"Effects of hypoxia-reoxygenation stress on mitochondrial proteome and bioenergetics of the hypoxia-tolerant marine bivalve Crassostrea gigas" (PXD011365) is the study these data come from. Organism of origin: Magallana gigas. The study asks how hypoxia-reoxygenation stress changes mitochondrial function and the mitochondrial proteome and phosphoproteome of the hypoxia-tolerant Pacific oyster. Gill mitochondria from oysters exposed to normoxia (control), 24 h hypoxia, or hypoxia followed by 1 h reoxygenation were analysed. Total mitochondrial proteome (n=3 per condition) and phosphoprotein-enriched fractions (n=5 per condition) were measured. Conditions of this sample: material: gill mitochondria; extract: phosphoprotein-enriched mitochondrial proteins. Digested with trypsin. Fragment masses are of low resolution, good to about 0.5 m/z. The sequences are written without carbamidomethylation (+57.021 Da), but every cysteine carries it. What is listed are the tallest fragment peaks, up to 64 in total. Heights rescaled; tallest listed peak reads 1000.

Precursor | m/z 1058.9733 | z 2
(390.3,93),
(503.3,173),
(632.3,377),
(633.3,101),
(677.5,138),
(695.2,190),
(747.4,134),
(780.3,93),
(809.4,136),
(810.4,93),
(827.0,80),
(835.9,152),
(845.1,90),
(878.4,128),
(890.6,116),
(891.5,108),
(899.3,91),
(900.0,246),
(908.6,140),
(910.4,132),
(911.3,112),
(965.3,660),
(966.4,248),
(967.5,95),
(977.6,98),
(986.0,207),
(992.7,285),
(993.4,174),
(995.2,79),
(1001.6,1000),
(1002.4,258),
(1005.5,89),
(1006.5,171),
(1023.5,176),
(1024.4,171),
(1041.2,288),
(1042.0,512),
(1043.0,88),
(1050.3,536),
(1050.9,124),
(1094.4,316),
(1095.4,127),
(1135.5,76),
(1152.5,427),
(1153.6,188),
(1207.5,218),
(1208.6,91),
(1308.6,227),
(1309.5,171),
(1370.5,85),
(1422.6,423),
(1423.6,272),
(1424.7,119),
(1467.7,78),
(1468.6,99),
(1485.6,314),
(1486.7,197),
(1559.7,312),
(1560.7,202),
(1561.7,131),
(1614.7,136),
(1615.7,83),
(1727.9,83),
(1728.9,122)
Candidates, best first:
- DSVQQHNTLESMDELNEK, probability 0.99
Elemental formula: C85H137N25O36S
Mass error: -2.8 ppm
Bonds covered: 13 of 17
Observed mass: 2115.932 Da
Stretches of unproven order: S2-V3, L15-E17
Fragment matches:
(390.3,93) ?,
(503.3,173) y4,
(632.3,377) y5,
(633.3,101) y5 iso1,
(677.5,138) ?,
(695.2,190) b6,
(747.4,134) y6,
(780.3,93) y13²⁺,
(809.4,136) b7,
(810.4,93) ?,
(827.0,80) ?,
(835.9,152) ?,
(845.1,90) ?,
(878.4,128) y7,
(890.6,116) ?,
(891.5,108) ?,
(899.3,91) ?,
(900.0,246) ?,
(908.6,140) y15²⁺,
(910.4,132) b8,
(911.3,112) ?,
(965.3,660) y8,
(966.4,248) y8 iso1,
(967.5,95) ?,
(977.6,98) ?,
(986.0,207) b17²⁺,
(992.7,285) ?,
(993.4,174) ?,
(995.2,79) ?,
(1001.6,1000) y17²⁺,
(1002.4,258) ?,
(1005.5,89) ?,
(1006.5,171) ?,
(1023.5,176) b9,
(1024.4,171) ?,
(1041.2,288) ?,
(1042.0,512) ?,
(1043.0,88) ?,
(1050.3,536) precursor-H2O²⁺,
(1050.9,124) ?,
(1094.4,316) y9,
(1095.4,127) y9 iso1,
(1135.5,76) b10-NH3,
(1152.5,427) b10,
(1153.6,188) b10 iso1,
(1207.5,218) y10,
(1208.6,91) y10 iso1,
(1308.6,227) y11,
(1309.5,171) y11 iso1,
(1370.5,85) b12,
(1422.6,423) y12,
(1423.6,272) y12 iso1,
(1424.7,119) ?,
(1467.7,78) b13-H2O,
(1468.6,99) b13-NH3,
(1485.6,314) b13,
(1486.7,197) b13 iso1,
(1559.7,312) y13,
(1560.7,202) y13 iso1,
(1561.7,131) ?,
(1614.7,136) b14,
(1615.7,83) b14 iso1,
(1727.9,83) ?,
(1728.9,122) ?